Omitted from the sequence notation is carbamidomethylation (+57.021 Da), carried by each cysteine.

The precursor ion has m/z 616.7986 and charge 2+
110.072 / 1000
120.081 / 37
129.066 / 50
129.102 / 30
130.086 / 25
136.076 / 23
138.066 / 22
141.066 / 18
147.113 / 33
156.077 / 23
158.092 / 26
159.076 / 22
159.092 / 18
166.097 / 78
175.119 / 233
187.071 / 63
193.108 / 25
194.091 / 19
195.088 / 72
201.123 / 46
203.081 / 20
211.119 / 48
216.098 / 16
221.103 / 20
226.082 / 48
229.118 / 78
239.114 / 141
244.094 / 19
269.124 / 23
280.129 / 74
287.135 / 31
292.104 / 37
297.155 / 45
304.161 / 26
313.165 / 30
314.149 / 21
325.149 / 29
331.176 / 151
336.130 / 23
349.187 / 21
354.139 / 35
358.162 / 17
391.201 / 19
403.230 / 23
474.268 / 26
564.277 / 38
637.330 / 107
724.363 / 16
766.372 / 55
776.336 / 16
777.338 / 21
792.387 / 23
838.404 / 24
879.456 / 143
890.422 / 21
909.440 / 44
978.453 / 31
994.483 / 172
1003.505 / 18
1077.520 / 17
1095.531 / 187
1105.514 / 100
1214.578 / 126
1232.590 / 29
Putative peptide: HTDLEYAVER
How sure: 0.99
Molecular formula: C53H81N15O19; Monoisotopic mass: 1231.5833 Da; Error: -0.5 ppm; Explained intensity: 62%; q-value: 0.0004; Residues the ladder does not order: none
Matched peaks: imm(H) at 110.072 | y1 at 175.119 | y9 at 1095.531 | y8 at 994.483 | y7 at 879.456 | b2 at 239.114 | y5 at 637.330 | internal-DL at 229.118 | y6 at 766.372 | a2 at 211.119 | internal-DL-CO at 201.123 | b3 at 354.139 | y2-NH3 at 287.135 | precursor at 1232.590 | y1-NH3 at 158.092 | y4 at 474.268 | y2 at 304.161 | imm(Y) at 136.076 | y3 at 403.230 | b3-H2O at 336.130 | b2-H2O at 221.103 | y9-H2O at 1077.520 | internal-DLE at 358.162

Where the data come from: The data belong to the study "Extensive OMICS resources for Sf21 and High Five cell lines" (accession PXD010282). Species in the dataset: Spodoptera frugiperda and Trichoplusia ni. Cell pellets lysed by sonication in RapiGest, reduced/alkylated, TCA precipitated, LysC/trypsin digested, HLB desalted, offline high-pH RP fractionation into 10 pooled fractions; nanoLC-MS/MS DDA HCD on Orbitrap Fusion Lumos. The protein sample was treated with trypsin for digestion. Fragment peaks have been charge-reduced to 1+ wherever their charge could be determined.